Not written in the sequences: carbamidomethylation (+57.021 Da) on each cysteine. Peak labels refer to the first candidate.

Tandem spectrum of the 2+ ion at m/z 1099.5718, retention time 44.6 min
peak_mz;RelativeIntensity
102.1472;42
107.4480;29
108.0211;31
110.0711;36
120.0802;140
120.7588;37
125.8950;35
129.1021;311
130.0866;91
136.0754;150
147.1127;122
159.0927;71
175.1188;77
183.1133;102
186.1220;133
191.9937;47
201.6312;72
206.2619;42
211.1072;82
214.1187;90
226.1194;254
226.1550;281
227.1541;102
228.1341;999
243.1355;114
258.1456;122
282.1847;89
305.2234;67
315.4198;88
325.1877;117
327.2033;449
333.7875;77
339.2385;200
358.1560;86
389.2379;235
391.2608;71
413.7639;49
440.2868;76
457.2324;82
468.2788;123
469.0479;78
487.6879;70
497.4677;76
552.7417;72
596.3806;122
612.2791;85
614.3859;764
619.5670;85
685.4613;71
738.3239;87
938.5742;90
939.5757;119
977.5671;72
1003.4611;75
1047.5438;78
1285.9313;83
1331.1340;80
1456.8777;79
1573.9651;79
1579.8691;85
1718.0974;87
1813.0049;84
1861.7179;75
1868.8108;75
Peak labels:
120.0802: imm. F
129.1021: y1-H2O
130.0866: y1-NH3
147.1127: y1
186.1220: internal-NV-CO
211.1072: b2-NH3
214.1187: internal-NV
226.1194: internal-PQ
226.1550: internal-PK
228.1341: b2
243.1355: internal-LE
258.1456: y2-H2O
325.1877: internal-PQV
327.2033: b3
339.2385: internal-PKL
389.2379: y3
440.2868: b4
457.2324: internal-VLED
468.2788: internal-PKLE
596.3806: y5-H2O
614.3859: y5
938.5742: y8
Top hit: INVLEDFEGENPQVPKLEK (confidence 90%)
PTMs: none | Precursor mass error: +1.1 ppm | Explained intensity: 62% | Bonds covered: 7 of 18 | Order not shown by the fragments: I1-N2, E5-N11, P12-V14, P15-K16, L17-E18

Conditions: Experimental condition: run type: standard. Fragmentation was done with HCD. Source: synthetic peptides.